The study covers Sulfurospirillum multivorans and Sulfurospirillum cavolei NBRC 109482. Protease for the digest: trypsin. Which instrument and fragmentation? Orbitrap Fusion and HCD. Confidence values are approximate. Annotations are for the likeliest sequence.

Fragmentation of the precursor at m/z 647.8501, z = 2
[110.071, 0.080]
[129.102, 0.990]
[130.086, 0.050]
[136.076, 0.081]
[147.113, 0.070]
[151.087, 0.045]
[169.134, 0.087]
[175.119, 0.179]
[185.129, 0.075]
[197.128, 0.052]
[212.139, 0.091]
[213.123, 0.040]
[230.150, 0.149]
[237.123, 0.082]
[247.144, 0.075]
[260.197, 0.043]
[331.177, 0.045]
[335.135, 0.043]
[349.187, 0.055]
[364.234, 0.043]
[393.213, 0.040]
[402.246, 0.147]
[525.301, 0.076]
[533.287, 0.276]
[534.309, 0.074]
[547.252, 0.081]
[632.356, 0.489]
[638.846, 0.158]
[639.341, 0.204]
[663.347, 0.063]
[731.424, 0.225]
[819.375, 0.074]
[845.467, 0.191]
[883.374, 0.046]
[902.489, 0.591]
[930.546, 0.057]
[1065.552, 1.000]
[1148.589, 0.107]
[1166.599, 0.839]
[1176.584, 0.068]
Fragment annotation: 136.076 imm(Y), 175.119 y1, 212.139 b2-H2O, 213.123 b2-NH3, 230.150 b2, 335.135 internal YGN, 393.213 b3, 402.246 y4, 533.287 y5, 547.252 b5-NH3, 632.356 y6, 638.846 parent-H2O++, 639.341 parent-NH3++, 663.347 b6, 731.424 y7, 845.467 y8, 902.489 y9, 1065.552 y10, 1148.589 y11-H2O, 1166.599 y11
Match: KTYGNVVMGGLR
Reliability: 99%
Mods: none
Mass error: -0.5 ppm
Share of listed intensity explained: 70%
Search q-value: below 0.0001
Stretches of unproven order: G9-L11